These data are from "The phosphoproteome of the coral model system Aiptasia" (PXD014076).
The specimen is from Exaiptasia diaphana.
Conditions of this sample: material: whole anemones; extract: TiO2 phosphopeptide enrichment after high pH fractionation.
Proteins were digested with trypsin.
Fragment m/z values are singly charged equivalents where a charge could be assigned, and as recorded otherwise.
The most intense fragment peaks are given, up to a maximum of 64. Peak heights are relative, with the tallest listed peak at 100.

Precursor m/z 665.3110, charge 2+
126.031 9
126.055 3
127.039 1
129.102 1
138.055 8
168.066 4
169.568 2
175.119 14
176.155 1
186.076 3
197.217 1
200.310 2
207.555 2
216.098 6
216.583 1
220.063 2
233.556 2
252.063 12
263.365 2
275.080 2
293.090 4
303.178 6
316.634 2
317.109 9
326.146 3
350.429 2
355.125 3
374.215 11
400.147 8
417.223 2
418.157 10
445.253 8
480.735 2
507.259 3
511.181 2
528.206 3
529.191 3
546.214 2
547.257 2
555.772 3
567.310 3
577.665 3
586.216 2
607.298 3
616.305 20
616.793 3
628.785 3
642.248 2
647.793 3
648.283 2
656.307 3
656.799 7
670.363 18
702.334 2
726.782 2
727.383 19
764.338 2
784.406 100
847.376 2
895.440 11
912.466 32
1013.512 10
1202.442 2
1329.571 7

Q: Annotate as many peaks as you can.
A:
784.406,y8+
912.466,y9+
727.383,y7+
670.363,y6+
175.119,y1+
895.440,y9-NH3+
374.215,y3+
418.157,b4+
1013.512,y10+
317.109,b3+
400.147,b4-H2O+
445.253,y4+
656.799,precursor-NH3++
303.178,y2+
216.098,int(NT)
507.259,y10++
656.307,precursor-H2O++
555.772,y11-NH3++
529.191,b5-NH3+
528.206,b5-H2O+
586.216,b6-NH3+
546.214,b5+
642.248,b7-H2O+

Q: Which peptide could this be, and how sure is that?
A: SDNTQGGPQAAQR (prob. 0.99)

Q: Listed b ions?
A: b3, b4 and b5.

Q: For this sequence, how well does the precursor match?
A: Calculated m/z: 665.3107; error: +0.4 ppm.

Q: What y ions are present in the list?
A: y1, y2, y3, y4, y6, y7, y8, y9 and y10.